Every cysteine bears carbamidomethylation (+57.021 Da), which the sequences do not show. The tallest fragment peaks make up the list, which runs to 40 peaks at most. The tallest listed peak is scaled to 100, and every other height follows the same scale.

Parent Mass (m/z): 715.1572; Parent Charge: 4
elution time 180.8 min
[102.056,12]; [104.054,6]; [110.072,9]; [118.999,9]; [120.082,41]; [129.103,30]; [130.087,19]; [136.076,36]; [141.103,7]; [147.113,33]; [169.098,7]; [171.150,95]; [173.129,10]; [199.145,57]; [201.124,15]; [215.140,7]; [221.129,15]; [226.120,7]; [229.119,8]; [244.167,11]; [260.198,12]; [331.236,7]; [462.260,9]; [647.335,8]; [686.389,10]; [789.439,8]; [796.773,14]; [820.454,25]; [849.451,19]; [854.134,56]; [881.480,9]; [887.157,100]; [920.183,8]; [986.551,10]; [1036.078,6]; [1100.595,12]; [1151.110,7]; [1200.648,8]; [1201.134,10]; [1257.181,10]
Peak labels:
mz,ion
147.113,y1
260.198,y2
331.236,y3
796.773,y21+++
820.454,y22+++
854.134,y23+++
887.157,y24+++
920.183,y25+++
199.145,b2
1100.595,b11
129.103,y1-H2O
130.087,y1-NH3
171.150,a2
173.129,internal VT-CO
201.124,internal VT
229.119,internal VE
102.056,imm(E)
120.082,imm(F)
136.076,imm(Y)
Proposed sequence: VVVTASFGIEPGRRVEYVPLVEEALK
Confidence: fairly high
Modifications: none
Chemical formula: C131H213N33O38
Theoretical neutral mass: 2856.5749 Da
Protein match: Acyl-CoA synthetase short-chain family member 3, mitochondrial (ACSS3, Q9H6R3)
Residues: 218-243
Taxon: Homo sapiens
Neutral mass: 2856.600 Da
Stretches of unproven order: S6-P11, G12-E23

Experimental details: In terms of species, the sample is from Homo sapiens. Recorded for this sample: method: Q Exactive, LC-MS/MS. Proteolysis was carried out with trypsin. Precursors were fragmented using HCD.